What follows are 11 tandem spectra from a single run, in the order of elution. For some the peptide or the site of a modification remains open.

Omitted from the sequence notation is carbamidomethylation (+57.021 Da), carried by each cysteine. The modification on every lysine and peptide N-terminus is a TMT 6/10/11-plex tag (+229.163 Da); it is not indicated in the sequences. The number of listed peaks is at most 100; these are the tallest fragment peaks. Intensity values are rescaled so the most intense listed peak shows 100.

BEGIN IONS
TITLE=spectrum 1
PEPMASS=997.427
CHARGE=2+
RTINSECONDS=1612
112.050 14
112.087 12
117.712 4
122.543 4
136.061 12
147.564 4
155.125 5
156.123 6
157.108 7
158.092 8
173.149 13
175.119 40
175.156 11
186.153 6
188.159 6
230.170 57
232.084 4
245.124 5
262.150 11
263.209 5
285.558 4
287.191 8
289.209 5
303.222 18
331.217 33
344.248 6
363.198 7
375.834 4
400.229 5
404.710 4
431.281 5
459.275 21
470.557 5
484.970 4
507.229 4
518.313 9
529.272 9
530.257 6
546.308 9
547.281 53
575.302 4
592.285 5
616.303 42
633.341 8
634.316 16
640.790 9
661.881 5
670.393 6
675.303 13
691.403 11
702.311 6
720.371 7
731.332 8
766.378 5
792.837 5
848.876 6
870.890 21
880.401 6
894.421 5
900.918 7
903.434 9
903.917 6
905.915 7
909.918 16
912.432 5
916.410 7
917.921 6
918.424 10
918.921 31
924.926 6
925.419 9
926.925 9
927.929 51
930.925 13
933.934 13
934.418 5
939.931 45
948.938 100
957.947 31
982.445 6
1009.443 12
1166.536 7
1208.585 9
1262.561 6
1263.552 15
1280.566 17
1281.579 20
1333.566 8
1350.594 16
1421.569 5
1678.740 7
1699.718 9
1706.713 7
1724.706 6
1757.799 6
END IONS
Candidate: TQSSSCERDS(ph)PSTSR - 0.99
Mods: phosphorylation on S10; Chemical formula: C70[13C]4H126N24[15N]O35PS
Fragment annotation:
112.087	R-NH3 immonium
157.108	y1-H2O
158.092	y1-NH3
175.119	y1
230.170	whole tag
245.124	y2-NH3
262.150	y2
303.222	a1
331.217	b1
363.198	y3
431.281	a2
459.275	b2
518.313	a3
530.257	y5-NH3
546.308	b3
547.281	y5
633.341	b4
640.790	b9²⁺
675.303	b10-H3PO4²⁺
720.371	b5
731.332	y7-H3PO4
880.401	b6
1009.443	b7
1262.561	b9-H2O
1263.552	b9-NH3
1280.566	b9
1281.579	b9 M+1

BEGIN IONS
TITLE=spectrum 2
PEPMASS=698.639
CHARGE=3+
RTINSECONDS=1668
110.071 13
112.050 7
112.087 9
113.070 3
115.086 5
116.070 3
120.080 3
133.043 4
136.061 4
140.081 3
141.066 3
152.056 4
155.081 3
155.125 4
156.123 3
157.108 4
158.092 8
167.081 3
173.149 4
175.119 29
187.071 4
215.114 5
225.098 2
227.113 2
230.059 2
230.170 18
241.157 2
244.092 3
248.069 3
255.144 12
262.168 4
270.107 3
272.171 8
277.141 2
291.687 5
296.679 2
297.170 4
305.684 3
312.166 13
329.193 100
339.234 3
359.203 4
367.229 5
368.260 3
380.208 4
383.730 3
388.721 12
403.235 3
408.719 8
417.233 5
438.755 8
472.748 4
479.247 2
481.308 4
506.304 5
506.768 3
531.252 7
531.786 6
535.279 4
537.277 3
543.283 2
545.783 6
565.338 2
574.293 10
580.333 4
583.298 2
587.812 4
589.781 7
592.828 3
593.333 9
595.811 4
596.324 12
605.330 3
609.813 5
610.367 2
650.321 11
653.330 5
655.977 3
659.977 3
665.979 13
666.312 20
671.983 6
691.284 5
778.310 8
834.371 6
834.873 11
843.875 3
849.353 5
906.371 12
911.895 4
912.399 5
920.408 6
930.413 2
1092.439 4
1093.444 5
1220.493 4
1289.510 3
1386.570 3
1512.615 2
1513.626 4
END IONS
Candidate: HRSPS(ph)GAGEGASCSDGPR - 0.95
Mods: phosphorylation on S5; Chemical formula: C76[13C]4H130N28[15N]O33PS
Fragment annotation:
110.071	H immonium
112.087	R-NH3 immonium
133.043	C(cam) immonium
155.081	internal GP
157.108	y1-H2O
158.092	y1-NH3
175.119	y1
187.071	internal GE
230.059	internal SC-H2O
230.170	whole tag
244.092	internal GEG
248.069	internal SC
255.144	y2-NH3
262.168	b2²⁺
270.107	internal DGP
272.171	y2
296.679	b3-H2O²⁺
297.170	b3-NH3²⁺
305.684	b3²⁺
312.166	y3-NH3
329.193	y3
339.234	a1
367.229	b1
388.721	b5-H3PO4²⁺
417.233	b6-H3PO4²⁺
506.304	b2-NH3
531.252	y5
545.783	b9-H3PO4²⁺
574.293	b10-H3PO4²⁺
593.333	b3-NH3
609.813	b11-H3PO4²⁺
610.367	b3
653.330	b12-H3PO4²⁺
665.979	prec-H3PO4³⁺
666.312	prec-H3PO4³⁺ M+1
691.284	y6
778.310	y7
834.371	b15-H3PO4²⁺
834.873	b15-H3PO4²⁺ M+1
849.353	y8
906.371	y9
1092.439	y11
1093.444	y11 M+1
1220.493	y13
1289.510	y14-H3PO4
1386.570	y15-H3PO4

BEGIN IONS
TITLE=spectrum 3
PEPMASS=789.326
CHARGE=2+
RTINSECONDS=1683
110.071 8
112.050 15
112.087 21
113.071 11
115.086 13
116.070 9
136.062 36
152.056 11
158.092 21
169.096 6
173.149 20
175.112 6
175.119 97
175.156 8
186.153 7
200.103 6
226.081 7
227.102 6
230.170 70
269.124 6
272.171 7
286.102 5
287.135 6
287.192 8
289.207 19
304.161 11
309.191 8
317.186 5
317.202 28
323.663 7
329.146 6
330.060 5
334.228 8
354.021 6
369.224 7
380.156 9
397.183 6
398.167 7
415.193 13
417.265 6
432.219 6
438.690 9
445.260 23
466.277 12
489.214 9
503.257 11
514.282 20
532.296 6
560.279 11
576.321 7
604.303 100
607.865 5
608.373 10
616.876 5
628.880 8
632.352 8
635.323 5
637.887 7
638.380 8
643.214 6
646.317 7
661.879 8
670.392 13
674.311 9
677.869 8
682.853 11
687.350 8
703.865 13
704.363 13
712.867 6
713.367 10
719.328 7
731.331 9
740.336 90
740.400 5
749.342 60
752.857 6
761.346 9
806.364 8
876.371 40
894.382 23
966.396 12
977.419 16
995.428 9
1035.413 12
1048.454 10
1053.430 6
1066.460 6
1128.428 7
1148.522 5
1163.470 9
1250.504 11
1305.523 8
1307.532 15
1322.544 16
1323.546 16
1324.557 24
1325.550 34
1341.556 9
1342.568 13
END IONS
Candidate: SQS(ph)CSDTAQER - 0.95
Mods: phosphorylation on S3; Chemical formula: C54[13C]4H98N18[15N]O28PS
Fragment annotation:
112.087	R-NH3 immonium
158.092	y1-NH3
175.119	y1
200.103	internal AQ
230.170	whole tag
287.135	y2-NH3
289.207	a1
304.161	y2
317.202	b1
329.146	internal AQE
415.193	y3-NH3
417.265	a2
432.219	y3
445.260	b2
503.257	y4
514.282	b3-H3PO4
604.303	y5
674.311	b4-H3PO4
719.328	y6
740.336	prec-H3PO4²⁺
761.346	b5-H3PO4
806.364	y7
876.371	b6-H3PO4
966.396	y8
977.419	b7-H3PO4
1035.413	y9-H3PO4
1048.454	b8-H3PO4
1128.428	b8-H2O
1163.470	y10-H3PO4

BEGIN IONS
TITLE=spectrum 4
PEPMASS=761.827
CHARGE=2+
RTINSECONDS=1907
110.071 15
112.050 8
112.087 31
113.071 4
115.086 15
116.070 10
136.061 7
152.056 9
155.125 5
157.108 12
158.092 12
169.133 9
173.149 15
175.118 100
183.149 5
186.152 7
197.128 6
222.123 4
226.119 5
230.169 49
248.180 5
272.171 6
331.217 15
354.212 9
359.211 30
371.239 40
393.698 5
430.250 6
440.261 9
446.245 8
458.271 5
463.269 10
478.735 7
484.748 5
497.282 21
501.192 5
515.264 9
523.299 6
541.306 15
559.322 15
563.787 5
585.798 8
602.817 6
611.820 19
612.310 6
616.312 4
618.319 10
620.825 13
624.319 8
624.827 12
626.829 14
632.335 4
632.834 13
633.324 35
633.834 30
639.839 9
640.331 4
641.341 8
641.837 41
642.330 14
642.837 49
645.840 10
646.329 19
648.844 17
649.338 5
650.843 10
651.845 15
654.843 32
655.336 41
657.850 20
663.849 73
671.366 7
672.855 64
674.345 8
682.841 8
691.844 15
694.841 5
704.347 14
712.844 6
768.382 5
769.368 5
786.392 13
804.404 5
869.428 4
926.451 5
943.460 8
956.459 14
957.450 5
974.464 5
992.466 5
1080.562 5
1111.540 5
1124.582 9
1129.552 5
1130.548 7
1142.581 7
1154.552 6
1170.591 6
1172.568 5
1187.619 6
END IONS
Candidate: ESS(ph)RDTS(ph)PVR - 0.55 / ESS(ph)RDT(ph)SPVR - 0.25 / ES(ph)SRDTS(ph)PVR - 0.05
Same sequence; the site is what is uncertain.
Fragment annotation for the first candidate:
112.087	R-NH3 immonium
157.108	y1-H2O
158.092	y1-NH3
175.118	y1
230.169	whole tag
331.217	a1
354.212	y3-NH3
359.211	b1
371.239	y3
393.698	b5-H3PO4²⁺
440.261	y4-H3PO4
446.245	b2
515.264	b3-H3PO4
541.306	y5-H3PO4
671.366	b4-H3PO4
712.844	prec-H3PO4²⁺
786.392	b5-H3PO4

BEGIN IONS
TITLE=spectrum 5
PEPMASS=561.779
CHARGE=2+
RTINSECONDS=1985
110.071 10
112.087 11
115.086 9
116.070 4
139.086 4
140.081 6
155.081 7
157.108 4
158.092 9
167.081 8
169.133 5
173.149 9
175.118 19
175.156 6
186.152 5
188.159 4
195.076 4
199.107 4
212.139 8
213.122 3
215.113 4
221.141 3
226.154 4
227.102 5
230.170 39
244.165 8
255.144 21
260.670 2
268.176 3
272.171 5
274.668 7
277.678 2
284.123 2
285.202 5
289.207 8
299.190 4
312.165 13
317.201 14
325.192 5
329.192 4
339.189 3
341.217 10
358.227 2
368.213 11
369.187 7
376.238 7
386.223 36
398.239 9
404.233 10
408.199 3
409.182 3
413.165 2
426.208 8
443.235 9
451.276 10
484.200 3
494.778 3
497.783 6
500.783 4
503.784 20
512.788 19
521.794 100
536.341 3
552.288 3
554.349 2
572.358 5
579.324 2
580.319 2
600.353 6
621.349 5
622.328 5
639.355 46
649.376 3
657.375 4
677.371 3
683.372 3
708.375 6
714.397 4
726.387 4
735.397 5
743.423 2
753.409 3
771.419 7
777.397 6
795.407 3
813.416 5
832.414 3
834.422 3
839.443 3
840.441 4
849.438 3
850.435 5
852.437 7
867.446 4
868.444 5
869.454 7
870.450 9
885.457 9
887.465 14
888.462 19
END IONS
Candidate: SS(ph)PVGGGPR - 0.95
Mods: phosphorylation on S2; Chemical formula: C41[13C]4H77N13[15N]O17P
Fragment annotation:
112.087	R-NH3 immonium
157.108	y1-H2O
158.092	y1-NH3
175.118	y1
230.170	whole tag
255.144	y2-NH3
272.171	y2
289.207	a1
312.165	y3-NH3
317.201	b1
329.192	y3
369.187	y4-NH3
386.223	b2-H3PO4
426.208	y5-NH3
443.235	y5
484.200	b2
512.788	prec-H3PO4²⁺
622.328	y7-NH3
639.355	y7
708.375	y8-H3PO4
753.409	b7-H3PO4

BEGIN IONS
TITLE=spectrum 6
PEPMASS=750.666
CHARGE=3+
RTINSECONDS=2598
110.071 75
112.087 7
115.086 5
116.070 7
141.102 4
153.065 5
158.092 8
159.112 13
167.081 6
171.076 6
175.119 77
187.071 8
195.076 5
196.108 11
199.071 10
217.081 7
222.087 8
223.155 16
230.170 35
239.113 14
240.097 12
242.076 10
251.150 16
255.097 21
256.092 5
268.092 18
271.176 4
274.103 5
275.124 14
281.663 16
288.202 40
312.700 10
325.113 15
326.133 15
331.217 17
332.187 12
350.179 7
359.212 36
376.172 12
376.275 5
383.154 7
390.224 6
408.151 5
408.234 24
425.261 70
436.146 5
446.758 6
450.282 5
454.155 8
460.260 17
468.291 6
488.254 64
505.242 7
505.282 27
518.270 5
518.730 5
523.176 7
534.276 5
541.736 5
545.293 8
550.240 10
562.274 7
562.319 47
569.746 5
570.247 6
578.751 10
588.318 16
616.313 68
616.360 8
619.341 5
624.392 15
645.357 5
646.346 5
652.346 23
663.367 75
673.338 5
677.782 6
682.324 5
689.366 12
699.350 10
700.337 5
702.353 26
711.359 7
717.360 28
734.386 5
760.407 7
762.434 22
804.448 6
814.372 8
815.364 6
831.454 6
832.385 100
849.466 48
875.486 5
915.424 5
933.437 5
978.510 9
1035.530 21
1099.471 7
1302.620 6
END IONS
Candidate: EEQTDTS(ph)DGESVTHHIR - 0.90 / EEQTDT(ph)SDGESVTHHIR - 0.10
Same sequence; the site is what is uncertain.
Mods: phosphorylation on S7; Chemical formula: C85[13C]4H142N26[15N]O39P
Fragment annotation for the first candidate:
110.071	H immonium
112.087	R-NH3 immonium
158.092	y1-NH3
175.119	y1
187.071	internal GE
199.071	internal TD-H2O
217.081	internal TD
223.155	internal HI-CO
230.170	whole tag
239.113	internal TH
251.150	internal HI
256.092	internal GES-H2O
271.176	y2-NH3
274.103	internal GES
275.124	internal HH
281.663	y4²⁺
288.202	y2
331.217	a1
332.187	y5²⁺
359.212	b1
376.172	internal THH
408.234	y3-NH3
425.261	y3
460.260	a2
488.254	b2
518.270	y9²⁺
545.293	y4-NH3
562.319	y4
588.318	a3
616.313	b3
645.357	y5-H2O
646.346	y5-NH3
663.367	y5
689.366	a4
699.350	b4-H2O
700.337	b4-NH3
717.360	b4
762.434	y6
814.372	b5-H2O
815.364	b5-NH3
831.454	y7-H2O
832.385	b5
849.466	y7
915.424	b6-H2O
933.437	b6
978.510	y8
1035.530	y9

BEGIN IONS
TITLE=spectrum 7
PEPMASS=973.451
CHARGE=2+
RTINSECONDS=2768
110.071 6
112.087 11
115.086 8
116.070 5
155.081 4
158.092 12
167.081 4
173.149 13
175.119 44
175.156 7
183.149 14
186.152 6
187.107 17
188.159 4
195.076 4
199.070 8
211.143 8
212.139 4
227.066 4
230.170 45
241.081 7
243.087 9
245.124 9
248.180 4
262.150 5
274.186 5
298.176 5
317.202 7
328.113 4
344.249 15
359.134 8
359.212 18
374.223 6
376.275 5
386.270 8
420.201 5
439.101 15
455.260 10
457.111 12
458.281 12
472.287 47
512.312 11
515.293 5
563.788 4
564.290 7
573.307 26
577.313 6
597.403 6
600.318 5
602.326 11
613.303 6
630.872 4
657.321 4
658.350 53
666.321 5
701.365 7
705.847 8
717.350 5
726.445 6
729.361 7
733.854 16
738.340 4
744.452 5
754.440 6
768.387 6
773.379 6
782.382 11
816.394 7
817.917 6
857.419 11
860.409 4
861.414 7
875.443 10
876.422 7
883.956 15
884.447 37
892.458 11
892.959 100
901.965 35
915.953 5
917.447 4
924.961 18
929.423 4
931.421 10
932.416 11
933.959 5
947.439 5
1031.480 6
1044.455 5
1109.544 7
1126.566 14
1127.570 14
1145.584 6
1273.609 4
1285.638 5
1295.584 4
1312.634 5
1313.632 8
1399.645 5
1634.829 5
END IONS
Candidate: RGS(ph)LEM(ox)SSDGEPLSR - 0.98
Mods: phosphorylation on S3 and oxidation on M6; Chemical formula: C72[13C]4H130N22[15N]O32PS
Fragment annotation:
112.087	R-NH3 immonium
158.092	y1-NH3
175.119	y1
230.170	whole tag
245.124	y2-NH3
262.150	y2
298.176	internal PLS
386.270	b1
455.260	y4-NH3
472.287	y4
512.312	b3-H3PO4
658.350	y6
754.440	b5-H3PO4
773.379	y7
860.409	y8
929.423	y9-H2O
947.439	y9

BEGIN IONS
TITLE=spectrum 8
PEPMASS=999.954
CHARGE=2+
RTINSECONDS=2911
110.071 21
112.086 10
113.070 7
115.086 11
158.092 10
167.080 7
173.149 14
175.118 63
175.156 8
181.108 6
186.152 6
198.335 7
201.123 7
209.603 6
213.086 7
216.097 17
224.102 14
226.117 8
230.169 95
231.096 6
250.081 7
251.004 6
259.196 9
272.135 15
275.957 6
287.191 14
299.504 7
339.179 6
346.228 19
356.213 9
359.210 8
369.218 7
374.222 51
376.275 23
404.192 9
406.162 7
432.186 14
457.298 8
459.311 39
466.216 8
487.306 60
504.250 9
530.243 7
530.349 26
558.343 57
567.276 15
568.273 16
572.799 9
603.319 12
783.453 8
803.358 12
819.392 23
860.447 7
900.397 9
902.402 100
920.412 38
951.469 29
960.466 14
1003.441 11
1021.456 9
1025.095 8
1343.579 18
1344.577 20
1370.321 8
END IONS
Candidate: GSLAPQDS(ph)DSEVSQNR - 0.99
Mods: phosphorylation on S8; Chemical formula: C74[13C]4H129N23[15N]O35P
Fragment annotation:
112.086	R-NH3 immonium
158.092	y1-NH3
175.118	y1
230.169	whole tag
259.196	a1
272.135	y2-NH3
287.191	b1
346.228	a2
356.213	b2-H2O
374.222	b2
459.311	a3
487.306	b3
504.250	y4
530.349	a4
558.343	b4
603.319	y5
783.453	b6
819.392	y7
1003.441	y9-H3PO4
1343.579	y12-H3PO4
1344.577	y12-H3PO4 M+1

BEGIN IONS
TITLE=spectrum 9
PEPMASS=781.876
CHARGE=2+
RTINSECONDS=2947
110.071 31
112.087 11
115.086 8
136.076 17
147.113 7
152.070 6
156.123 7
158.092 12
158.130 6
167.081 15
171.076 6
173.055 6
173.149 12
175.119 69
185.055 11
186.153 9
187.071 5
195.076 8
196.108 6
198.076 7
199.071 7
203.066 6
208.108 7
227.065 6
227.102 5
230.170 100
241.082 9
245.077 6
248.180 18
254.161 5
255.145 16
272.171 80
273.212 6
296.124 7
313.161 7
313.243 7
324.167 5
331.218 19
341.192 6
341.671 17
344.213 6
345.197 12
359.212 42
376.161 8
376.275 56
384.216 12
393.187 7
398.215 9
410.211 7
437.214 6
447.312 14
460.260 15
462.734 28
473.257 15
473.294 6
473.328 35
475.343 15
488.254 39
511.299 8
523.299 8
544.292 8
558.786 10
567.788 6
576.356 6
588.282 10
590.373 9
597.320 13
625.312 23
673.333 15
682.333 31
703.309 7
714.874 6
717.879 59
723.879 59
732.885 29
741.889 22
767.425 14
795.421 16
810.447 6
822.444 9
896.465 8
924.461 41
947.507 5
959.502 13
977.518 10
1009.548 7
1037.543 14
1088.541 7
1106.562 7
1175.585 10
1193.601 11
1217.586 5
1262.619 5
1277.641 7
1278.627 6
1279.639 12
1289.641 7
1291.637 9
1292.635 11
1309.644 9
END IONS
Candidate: EEHGIELSS(ph)PR - 0.98
Mods: phosphorylation on S9; Chemical formula: C60[13C]4H105N17[15N]O25P
Fragment annotation:
110.071	H immonium
112.087	R-NH3 immonium
158.092	y1-NH3
175.119	y1
230.170	whole tag
254.161	y2-H2O
255.145	y2-NH3
272.171	y2
331.218	a1
341.192	y3-H3PO4
359.212	b1
398.215	b5²⁺
437.214	internal EHGI
460.260	a2
462.734	b6²⁺
488.254	b2
597.320	a3
625.312	b3
682.333	b4
732.885	prec-H3PO4²⁺
767.425	a5
795.421	b5
896.465	a6
924.461	b6
977.518	y9-H3PO4
1009.548	a7
1037.543	b7
1106.562	b8-H2O
1193.601	b9-H3PO4

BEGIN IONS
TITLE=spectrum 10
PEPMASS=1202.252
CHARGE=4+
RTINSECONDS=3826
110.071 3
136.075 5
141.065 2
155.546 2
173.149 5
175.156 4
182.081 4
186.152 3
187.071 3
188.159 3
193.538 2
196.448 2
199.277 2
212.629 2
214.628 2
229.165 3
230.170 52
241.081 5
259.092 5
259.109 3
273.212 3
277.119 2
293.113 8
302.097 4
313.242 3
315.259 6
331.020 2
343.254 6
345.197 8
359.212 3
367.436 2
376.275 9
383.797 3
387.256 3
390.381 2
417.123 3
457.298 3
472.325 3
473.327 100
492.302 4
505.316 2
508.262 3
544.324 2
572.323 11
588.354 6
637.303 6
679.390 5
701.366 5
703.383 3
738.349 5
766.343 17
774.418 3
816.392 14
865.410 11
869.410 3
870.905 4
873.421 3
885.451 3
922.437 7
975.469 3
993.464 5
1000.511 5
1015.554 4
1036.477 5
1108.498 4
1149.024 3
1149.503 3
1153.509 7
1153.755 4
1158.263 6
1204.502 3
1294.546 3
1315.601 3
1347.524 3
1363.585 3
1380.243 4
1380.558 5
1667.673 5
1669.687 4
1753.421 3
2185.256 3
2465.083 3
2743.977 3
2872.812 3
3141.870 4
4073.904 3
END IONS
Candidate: LGGDEDGYEEEEDENS(ph)RQSEDDDS(ph)ETEKPEADDPK - 0.20 / LGGDEDGYEEEEDENSRQS(ph)EDDDS(ph)ETEKPEADDPK - 0.20 / LGGDEDGYEEEEDENS(ph)RQS(ph)EDDDSETEKPEADDPK - 0.20 / LGGDEDGYEEEEDENSRQSEDDDS(ph)ET(ph)EKPEADDPK - 0.10
Same sequence; the site is what is uncertain.
Fragment annotation for the first candidate:
136.075	Y immonium
230.170	whole tag
302.097	internal GDE
315.259	a1
343.254	b1
376.275	y1
417.123	internal GDED
457.298	b3
473.327	y2
544.324	a4
572.323	b4
588.354	y3
679.390	y8²⁺
701.366	b5
703.383	y4
774.418	y5
816.392	b6
873.421	b7
885.451	y6-H2O
1000.511	y7
1036.477	b8
1667.673	b13

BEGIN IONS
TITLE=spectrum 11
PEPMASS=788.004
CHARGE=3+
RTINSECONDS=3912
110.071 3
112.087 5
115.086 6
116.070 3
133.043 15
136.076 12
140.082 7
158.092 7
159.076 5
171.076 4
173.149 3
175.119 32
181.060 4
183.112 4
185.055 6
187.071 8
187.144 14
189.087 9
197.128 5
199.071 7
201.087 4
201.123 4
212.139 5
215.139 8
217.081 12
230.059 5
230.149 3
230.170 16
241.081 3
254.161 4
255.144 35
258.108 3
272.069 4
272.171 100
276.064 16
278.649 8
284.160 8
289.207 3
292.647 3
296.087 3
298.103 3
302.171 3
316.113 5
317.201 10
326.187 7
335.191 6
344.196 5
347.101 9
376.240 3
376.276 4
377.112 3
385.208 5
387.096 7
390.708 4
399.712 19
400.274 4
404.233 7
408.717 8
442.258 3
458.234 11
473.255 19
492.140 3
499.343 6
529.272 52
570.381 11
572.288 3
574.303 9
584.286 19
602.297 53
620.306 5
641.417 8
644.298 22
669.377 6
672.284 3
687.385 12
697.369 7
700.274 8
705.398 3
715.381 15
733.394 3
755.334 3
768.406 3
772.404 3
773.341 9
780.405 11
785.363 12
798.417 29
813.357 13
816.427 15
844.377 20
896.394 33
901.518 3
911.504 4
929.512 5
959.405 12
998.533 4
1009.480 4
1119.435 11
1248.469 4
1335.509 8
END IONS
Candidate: SSS(ph)EITLSECDAEDAGEPR - 0.95
Mods: phosphorylation on S3; Chemical formula: C88[13C]4H150N24[15N]O43PS
Fragment annotation:
112.087	R-NH3 immonium
133.043	C(cam) immonium
158.092	y1-NH3
159.076	internal DA-CO
175.119	y1
183.112	internal LS-H2O
187.071	internal DA
187.144	internal IT-CO
189.087	internal SE-CO
197.128	internal IT-H2O
199.071	internal SE-H2O
201.087	internal AE
201.123	internal LS
215.139	internal IT
217.081	internal SE
230.170	whole tag
254.161	y2-H2O
255.144	y2-NH3
258.108	internal AGE
272.171	y2
276.064	internal CD
284.160	internal TLS-H2O
289.207	a1
298.103	internal DAE-H2O
302.171	internal TLS
316.113	internal DAE
317.201	b1
347.101	internal CDA
376.240	a2
377.112	internal SEC
404.233	b2
458.234	y4
473.255	b3-H3PO4
492.140	internal SECD
529.272	y5
602.297	b4-H3PO4
644.298	y6
672.284	a4
700.274	b4
715.381	b5-H3PO4
773.341	y7
785.363	a5
813.357	b5
816.427	b6-H3PO4
844.377	y8
896.394	y16²⁺
929.512	b7-H3PO4
959.405	y9
1009.480	b7-H2O
1119.435	y10
1248.469	y11
1335.509	y12

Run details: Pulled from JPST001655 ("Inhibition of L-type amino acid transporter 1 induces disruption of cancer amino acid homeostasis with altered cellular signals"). The sample originates from Homo sapiens. Conditions of this sample: material: biliary tract cancer cells; strain: KKU-100; time: 15 min; extract: Fe(III)-IMAC phosphopeptide enrichment. Protease for the digest: trypsin. The mass spectrometer used for acquisition was Q Exactive.